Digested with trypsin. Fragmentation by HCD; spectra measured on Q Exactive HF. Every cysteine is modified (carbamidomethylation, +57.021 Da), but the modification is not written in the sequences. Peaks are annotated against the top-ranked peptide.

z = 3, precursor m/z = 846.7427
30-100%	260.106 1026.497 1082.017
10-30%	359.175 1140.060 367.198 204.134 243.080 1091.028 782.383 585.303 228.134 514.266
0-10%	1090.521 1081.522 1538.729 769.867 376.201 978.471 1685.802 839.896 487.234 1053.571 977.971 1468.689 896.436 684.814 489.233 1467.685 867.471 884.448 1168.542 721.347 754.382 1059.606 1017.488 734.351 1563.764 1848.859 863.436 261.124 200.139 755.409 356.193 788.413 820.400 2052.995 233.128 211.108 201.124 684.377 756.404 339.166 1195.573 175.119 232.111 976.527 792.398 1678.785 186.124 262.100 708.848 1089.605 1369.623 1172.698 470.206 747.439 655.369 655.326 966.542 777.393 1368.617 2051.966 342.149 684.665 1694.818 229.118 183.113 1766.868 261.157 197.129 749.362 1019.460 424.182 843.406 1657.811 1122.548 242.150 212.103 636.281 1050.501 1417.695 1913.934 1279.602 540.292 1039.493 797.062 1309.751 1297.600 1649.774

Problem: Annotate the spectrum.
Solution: b2 at 260.11; y18++ at 1026.50; y19-NH3++ at 1082.02; b3 at 359.18; y20++ at 1140.06; y3 at 367.20; y2 at 204.13; b2-NH3 at 243.08; y19++ isotope at 1091.03; y14++ at 782.38; y5 at 585.30; internal QV at 228.13; y4 at 514.27; y19++ at 1090.52; y19-H2O++ at 1081.52; y17++ isotope at 978.47; y15++ at 839.90; b4 at 487.23; y17++ at 977.97; y16++ at 896.44; internal PYLD at 489.23; y8 at 884.45; y18-H2O++ at 1017.49; y14 at 1563.76; internal PY at 261.12; internal QV-CO at 200.14; y7 at 755.41; internal QVQ at 356.19; internal PY-CO at 233.13; internal LD-CO at 201.12; y6 at 684.38; y21-NH3++ at 1195.57; a2 at 232.11; y15 at 1678.79; y2-H2O at 186.12; y13++ at 708.85; b4-NH3 at 470.21; b3-NH3 at 342.15; internal LD at 229.12; b7-NH3 at 843.41; internal AVA at 242.15

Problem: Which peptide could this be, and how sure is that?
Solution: MQVQPYLDFGGRFDEAVAFYGK 0.99

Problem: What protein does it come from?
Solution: VOC family protein (H16_B1645, Q0K0P4), residues 1 to 22.

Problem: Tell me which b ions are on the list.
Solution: b2, b3 and b4.

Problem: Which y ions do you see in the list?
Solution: y2, y3, y4, y5, y6, y7, y8, y13, y14, y15, y16, y17, y18, y19 and y20.